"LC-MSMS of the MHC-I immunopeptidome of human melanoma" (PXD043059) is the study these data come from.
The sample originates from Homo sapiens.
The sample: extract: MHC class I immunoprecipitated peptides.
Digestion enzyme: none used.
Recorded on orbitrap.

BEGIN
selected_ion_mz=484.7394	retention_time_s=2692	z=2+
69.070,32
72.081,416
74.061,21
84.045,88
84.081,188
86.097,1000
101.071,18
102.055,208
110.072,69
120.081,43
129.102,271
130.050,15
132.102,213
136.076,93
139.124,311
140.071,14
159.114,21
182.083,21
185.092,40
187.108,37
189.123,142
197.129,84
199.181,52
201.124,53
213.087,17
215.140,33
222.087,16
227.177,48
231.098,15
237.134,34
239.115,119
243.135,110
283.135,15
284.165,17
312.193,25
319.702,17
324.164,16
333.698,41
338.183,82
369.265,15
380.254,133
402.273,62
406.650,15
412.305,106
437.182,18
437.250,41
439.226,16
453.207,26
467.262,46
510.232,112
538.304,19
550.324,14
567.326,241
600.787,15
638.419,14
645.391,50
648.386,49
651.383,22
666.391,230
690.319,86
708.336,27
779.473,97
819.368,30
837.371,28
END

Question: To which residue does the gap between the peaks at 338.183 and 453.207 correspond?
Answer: Gap: 115.024 | Match: aspartate (D) | Residue mass: 115.027

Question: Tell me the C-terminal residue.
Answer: L/I, that is, leucine or isoleucine.

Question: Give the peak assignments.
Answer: 132.102 = y1, 239.115 = b2, 338.183 = b3, 453.207 = b4, 510.232 = b5, 708.336 = b7, 837.371 = b8, 243.135 = y2-H2O, 690.319 = b7-H2O, 819.368 = b8-H2O, 74.061 = a1, 213.087 = internal TE-H2O, 231.098 = internal TE, 237.134 = internal HV, 72.081 = immonium V, 84.045 = immonium E-H2O, 86.097 = immonium L/I, 102.055 = immonium E, 110.072 = immonium H

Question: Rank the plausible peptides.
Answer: THVDGPTEI, near certain, 99%

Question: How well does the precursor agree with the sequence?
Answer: Theoretical m/z = 484.7378, thus error = +3.3 ppm.

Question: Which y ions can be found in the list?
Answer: y1.

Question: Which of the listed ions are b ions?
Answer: b2, b3, b4, b5, b7 and b8.

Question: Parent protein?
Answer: Protein wntless homolog (WLS, Q5T9L3), residues 523 to 531.